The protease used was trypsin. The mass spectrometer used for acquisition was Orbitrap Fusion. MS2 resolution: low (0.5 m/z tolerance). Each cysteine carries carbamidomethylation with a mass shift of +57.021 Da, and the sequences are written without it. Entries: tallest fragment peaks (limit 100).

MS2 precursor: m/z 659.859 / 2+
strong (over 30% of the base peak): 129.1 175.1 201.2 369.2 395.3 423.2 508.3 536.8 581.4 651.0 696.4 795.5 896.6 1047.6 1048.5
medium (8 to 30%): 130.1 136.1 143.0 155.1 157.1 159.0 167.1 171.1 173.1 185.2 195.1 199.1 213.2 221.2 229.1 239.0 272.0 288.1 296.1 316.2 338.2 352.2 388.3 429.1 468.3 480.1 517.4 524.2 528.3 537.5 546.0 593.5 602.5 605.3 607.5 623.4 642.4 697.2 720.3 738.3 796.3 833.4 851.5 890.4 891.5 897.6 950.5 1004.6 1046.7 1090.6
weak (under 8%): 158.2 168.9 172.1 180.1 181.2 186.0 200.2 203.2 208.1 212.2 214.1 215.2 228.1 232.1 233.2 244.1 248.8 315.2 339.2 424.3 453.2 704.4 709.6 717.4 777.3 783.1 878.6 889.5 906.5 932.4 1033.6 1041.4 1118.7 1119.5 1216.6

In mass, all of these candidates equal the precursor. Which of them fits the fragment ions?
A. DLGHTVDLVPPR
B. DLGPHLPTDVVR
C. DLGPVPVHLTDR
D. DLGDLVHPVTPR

(A)

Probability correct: 99%
Explained peaks: {"y3": 369.2, "y8": 896.6, "y7": 795.5, "prec-H2O++": 651.0, "y5": 581.4, "a2": 201.2, "b10": 1047.6, "y6": 696.4, "a4": 395.3, "y1": 175.1, "b10 M+1": 1048.5, "b4": 423.2, "y4": 468.3, "y9++": 517.4, "y10++": 546.0, "y3-NH3": 352.2, "b9": 950.5, "b5": 524.2, "b8": 851.5, "y8 M+1": 897.6, "y10": 1090.6, "b7": 738.3, "b6": 623.4, "y11++": 602.5, "b6-H2O": 605.3, "y6 M+1": 697.2, "y1-H2O": 157.1, "b7-H2O": 720.3, "b2": 229.1, "b8-H2O": 833.4, "y9": 1033.6, "y8-H2O": 878.6, "b4 M+1": 424.3, "b9-H2O": 932.4}